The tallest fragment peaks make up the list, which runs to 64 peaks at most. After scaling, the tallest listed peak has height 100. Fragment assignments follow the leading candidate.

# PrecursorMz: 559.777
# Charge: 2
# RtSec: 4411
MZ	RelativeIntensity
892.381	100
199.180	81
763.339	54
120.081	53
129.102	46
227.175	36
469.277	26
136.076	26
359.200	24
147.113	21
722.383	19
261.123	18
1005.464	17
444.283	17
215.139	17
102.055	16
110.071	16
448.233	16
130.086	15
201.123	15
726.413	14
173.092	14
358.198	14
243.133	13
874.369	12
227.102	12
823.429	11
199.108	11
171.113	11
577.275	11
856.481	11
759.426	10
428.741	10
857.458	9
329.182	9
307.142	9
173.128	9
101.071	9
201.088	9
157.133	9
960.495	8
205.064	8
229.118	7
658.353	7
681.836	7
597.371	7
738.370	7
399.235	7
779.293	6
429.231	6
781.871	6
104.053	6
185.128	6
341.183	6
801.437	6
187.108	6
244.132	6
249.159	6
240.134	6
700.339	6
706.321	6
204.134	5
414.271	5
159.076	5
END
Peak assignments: 448.233 y(3), 577.275 y(4), 706.321 y(5), 763.339 y(6), 892.381 y(7), 1005.464 y(8), 227.175 b(2), 874.369 y(7)-H2O, 199.180 a(2), 102.055 E immonium
Suggested sequence: LLEGEEC[Carbamidomethyl]RI 85% / LLEGEEC[Carbamidomethyl]RL 15%
Modifications: carbamidomethylation on C7; Molecular formula: C46H79N13O17S; Monoisotopic mass: 1117.5438 Da; Share of listed intensity explained: 35%; Backbone bonds with an ion: 6 of 8; Observed mass: 1117.539 Da

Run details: The sample is from Homo sapiens. Experimental condition: material: brain; extract: sarkosyl-insoluble fraction; method: label-free LC-MS/MS, Q Exactive Plus. Digestion: trypsin. The peptide ions were fragmented by HCD.